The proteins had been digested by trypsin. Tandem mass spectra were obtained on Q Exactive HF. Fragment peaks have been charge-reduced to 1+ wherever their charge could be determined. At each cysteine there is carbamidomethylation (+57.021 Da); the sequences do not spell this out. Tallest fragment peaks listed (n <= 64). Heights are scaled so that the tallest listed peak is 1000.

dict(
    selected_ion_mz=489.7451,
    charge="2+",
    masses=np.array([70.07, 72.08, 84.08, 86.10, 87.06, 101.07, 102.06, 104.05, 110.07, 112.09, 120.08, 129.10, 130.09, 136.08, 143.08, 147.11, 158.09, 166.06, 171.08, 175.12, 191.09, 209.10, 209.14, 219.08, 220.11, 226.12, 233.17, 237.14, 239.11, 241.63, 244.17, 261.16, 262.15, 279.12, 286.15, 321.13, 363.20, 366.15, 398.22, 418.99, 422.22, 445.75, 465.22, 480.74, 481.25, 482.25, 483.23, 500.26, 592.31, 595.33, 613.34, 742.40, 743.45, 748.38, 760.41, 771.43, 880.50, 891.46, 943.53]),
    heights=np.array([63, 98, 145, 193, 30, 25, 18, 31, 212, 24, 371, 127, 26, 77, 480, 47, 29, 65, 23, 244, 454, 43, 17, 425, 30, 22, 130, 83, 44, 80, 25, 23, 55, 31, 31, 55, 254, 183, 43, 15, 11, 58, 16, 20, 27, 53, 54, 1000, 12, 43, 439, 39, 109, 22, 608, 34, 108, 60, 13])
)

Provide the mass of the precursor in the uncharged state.
In daltons, 977.476, from (m/z − 1.00728) × 2.

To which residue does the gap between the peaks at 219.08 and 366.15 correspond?
The observed gap, 147.07, agrees with the residue mass of phenylalanine (F), 147.07.

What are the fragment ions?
{"imm L/I": 86.10, "imm M": 104.05, "imm H": 110.07, "imm R-NH3": 112.09, "imm F": 120.08, "y1-NH3": 158.09, "y1": 175.12, "a2": 191.09, "b2": 219.08, "int FI-CO": 233.17, "int HT": 239.11, "y4-H2O^2+": 241.63, "int FI": 261.16, "y2": 262.15, "int MF": 279.12, "y3": 363.20, "b3": 366.15, "int FIH": 398.22, "p-H2O^2+": 480.74, "y4-H2O": 482.25, "y4-NH3": 483.23, "y4": 500.26, "y5-H2O": 595.33, "y5": 613.34, "y6-H2O": 742.40, "y6": 760.41, "y7": 891.46}

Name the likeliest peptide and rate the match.
SMFIHTSR
ID confidence: very strong, 99%
Next best: none close

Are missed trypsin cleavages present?
Zero.

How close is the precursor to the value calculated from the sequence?
From the calculated m/z, 489.7449, an error of +0.4 ppm follows.